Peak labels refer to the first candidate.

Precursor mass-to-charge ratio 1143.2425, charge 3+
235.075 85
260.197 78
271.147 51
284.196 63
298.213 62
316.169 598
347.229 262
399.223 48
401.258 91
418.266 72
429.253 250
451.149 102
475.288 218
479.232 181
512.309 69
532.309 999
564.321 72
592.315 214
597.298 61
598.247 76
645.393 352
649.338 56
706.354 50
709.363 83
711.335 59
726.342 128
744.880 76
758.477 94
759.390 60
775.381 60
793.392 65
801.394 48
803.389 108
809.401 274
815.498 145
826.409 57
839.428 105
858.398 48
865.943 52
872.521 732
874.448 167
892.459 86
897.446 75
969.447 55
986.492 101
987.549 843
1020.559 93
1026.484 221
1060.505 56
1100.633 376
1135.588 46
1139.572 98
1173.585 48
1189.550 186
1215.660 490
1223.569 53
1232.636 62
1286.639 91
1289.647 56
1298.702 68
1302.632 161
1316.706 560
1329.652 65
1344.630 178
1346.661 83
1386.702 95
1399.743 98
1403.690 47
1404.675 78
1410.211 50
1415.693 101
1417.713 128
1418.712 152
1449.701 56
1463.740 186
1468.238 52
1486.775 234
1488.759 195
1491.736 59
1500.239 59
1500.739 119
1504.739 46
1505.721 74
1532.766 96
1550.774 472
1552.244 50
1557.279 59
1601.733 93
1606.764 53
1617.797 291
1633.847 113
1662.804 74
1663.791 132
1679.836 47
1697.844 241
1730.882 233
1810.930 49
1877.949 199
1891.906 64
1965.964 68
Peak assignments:
y_2: 260.197
y_3: 347.229
y_4: 418.266
y_5: 475.288
y_6: 532.309
y_7: 645.393
y_8: 758.477
y_9: 815.498
y_10: 872.521
y_11: 987.549
y_12: 1100.633
y_13: 1215.660
y_14: 1316.706
y_15: 1463.740
y_16: 1550.774
y_17: 1697.844
y_18: 1810.930
y_29^2+: 1418.712
y_30^2+: 1500.239
b_3: 316.169
b_4: 429.253
b_5: 592.315
b_6: 649.338
b_7: 706.354
b_8: 793.392
b_9: 892.459
b_10: 1020.559
b_12: 1232.636
b_14: 1417.713
b_14^2+: 709.363
b_15: 1488.759
b_15^2+: 744.880
b_16: 1617.797
b_16^2+: 809.401
b_17: 1730.882
b_17^2+: 865.943
b_18: 1877.949
b_30^2+: 1505.721
y_14-18: 1298.702
y_15-64: 1399.743
y_16-64: 1486.775
y_16-18: 1532.766
y_17-64: 1633.847
y_17-18: 1679.836
y_18-17^2+: 897.446
y_29-64^2+: 1386.702
y_30-64^2+: 1468.238
y_30-17^2+: 1491.736
b_8-18: 775.381
b_9-18: 874.448
b_13-17: 1329.652
a_4: 401.258
a_5: 564.321
internal SM(+15.99): 235.075
internal GLI: 284.196
internal AIL: 298.213
internal SM(+15.99)TD: 451.149
internal PDNAAE: 598.247
y_30^2+ M+1: 1500.739
Interpretation: MAILYGGSVKPDNAAELFSM(+15.99)TDIDGGLIGGASLK (confidence 99%)
Theoretical neutral mass: 3426.7051 Da | Matched intensity: 77% | Cleavages seen: 28 of 33 | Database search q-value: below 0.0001 | From protein: Triosephosphate isomerase (tpiA, Q0KCT2) | Species: Cupriavidus necator | Precursor neutral mass: 3426.706 Da

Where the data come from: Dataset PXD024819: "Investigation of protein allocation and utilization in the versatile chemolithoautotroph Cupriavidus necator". Sample species: Cupriavidus necator H16. The sample: strain: H16 (DSM 428); genome: GCA_000009285.2; material: whole cells; setting: chemostat steady state; medium: minimal medium, ammonium limitation (fructose carbon source); dilution rate: 0.25 per hour. The proteins underwent trypsin digestion. Acquired on Q Exactive HF with HCD.